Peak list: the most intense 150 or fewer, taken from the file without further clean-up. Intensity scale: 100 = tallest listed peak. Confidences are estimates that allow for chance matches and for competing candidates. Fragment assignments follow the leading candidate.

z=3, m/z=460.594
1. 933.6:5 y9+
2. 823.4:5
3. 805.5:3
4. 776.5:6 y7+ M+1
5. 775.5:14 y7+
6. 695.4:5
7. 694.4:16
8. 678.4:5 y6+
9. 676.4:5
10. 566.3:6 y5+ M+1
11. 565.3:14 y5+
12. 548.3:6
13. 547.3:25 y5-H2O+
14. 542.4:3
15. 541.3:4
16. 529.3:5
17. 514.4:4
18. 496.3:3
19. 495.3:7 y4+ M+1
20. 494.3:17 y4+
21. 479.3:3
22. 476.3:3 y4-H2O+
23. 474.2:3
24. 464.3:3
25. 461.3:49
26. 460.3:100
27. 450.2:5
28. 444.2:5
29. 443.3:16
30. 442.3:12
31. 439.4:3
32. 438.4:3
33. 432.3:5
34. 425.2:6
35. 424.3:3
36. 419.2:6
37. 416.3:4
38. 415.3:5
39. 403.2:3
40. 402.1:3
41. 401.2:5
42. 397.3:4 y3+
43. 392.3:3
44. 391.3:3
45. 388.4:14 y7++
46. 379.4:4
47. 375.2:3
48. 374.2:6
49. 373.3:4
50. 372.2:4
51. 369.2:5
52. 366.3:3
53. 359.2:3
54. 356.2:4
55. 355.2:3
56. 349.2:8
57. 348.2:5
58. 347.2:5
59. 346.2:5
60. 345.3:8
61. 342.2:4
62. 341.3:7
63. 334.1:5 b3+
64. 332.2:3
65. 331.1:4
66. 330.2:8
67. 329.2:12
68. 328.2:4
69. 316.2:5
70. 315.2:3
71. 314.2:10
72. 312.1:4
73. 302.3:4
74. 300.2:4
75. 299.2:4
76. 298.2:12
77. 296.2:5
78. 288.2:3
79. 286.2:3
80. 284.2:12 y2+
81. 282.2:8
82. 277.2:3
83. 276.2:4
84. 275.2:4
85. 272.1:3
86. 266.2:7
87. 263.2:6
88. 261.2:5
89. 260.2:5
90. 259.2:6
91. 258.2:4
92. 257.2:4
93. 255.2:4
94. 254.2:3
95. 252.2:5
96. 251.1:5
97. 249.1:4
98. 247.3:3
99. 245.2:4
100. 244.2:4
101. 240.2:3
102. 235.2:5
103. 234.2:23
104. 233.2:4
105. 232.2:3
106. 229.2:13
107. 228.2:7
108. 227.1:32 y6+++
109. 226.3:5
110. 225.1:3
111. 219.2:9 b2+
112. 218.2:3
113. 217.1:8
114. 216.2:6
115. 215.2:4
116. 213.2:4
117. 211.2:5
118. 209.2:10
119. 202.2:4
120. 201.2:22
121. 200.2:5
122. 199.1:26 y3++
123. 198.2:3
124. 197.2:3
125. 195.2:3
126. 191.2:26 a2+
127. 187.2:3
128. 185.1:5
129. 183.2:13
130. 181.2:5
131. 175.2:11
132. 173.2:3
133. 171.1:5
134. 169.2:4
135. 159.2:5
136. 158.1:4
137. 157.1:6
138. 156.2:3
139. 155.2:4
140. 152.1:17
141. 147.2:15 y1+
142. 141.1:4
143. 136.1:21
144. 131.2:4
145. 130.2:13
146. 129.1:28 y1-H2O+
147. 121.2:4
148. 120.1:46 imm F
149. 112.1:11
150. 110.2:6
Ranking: {"AFDLSAPIAPLHK": "very high"}
Bond coverage: 10 of 12
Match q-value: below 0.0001
Organism: Escherichia coli
Order not shown by the fragments: A1-F2, S5-A6

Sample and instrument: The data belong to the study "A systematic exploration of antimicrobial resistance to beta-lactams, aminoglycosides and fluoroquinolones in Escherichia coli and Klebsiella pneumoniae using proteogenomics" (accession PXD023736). Source organism: Escherichia coli. Conditions of this sample: material: cell pellet; medium: Mueller-Hinton II broth; time: overnight culture. The protease used was trypsin. How were the spectra acquired? On Orbitrap Fusion Lumos, using HCD. Fragments were measured at unit resolution, so match them within 0.5 m/z.